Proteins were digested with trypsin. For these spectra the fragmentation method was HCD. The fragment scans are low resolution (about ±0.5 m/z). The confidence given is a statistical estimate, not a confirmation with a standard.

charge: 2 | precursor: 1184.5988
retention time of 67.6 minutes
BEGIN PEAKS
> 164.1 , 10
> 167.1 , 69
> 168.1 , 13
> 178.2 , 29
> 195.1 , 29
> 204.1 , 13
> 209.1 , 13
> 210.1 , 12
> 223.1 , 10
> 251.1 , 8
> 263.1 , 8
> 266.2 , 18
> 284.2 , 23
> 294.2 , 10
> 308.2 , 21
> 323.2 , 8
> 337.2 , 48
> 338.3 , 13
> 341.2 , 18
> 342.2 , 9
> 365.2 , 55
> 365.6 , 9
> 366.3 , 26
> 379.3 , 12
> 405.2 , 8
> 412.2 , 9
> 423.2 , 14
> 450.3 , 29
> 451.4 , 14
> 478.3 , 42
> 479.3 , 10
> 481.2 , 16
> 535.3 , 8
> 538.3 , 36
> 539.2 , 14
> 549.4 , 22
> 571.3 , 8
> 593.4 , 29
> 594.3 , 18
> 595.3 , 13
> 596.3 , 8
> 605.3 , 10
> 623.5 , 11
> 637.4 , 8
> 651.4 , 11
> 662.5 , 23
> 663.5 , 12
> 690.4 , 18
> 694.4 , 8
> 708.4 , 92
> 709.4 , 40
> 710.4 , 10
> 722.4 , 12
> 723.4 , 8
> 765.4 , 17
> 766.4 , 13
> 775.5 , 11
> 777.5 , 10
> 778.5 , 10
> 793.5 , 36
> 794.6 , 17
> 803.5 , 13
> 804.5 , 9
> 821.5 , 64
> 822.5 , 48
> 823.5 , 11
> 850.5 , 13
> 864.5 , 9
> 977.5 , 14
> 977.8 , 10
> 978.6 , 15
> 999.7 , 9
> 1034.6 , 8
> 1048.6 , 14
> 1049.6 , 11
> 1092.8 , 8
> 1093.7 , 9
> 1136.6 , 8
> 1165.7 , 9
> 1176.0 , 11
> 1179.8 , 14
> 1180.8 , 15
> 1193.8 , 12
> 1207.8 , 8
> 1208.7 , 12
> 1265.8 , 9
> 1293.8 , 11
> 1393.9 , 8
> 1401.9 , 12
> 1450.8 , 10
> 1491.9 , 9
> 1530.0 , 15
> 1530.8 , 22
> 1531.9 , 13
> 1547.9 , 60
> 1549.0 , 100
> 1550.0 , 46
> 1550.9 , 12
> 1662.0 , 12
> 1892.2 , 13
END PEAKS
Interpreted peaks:
284.2  y(2)
549.4  y(4)
662.5  y(5)
777.5  y(6)
864.5  y(7)
977.5  y(8)
1092.8  y(9)
1393.9  y(12)
1450.8  y(13)
1547.9  y(14)
365.2  b(4)
478.3  b(5)
593.4  b(6)
708.4  b(7)
821.5  b(8)
266.2  y(2)-H2O
1530.8  y(14)-NH3
690.4  b(7)-H2O
803.5  b(8)-H2O
450.3  a(5)
793.5  a(8)
1048.6  a(11)
337.2  y(3)-H2O or a(4)
479.3  b(5) isotope
663.5  y(5) isotope
709.4  b(7) isotope
1531.9  y(14)-NH3 isotope
Candidate sequences: {"AVGHLDDLPGTLSDLSDLH(cam)AHK": 0.40, "AVGHLDDLPGTLSDLSDLHAH(cam)K": 0.30}
The peaks do not settle the modification site.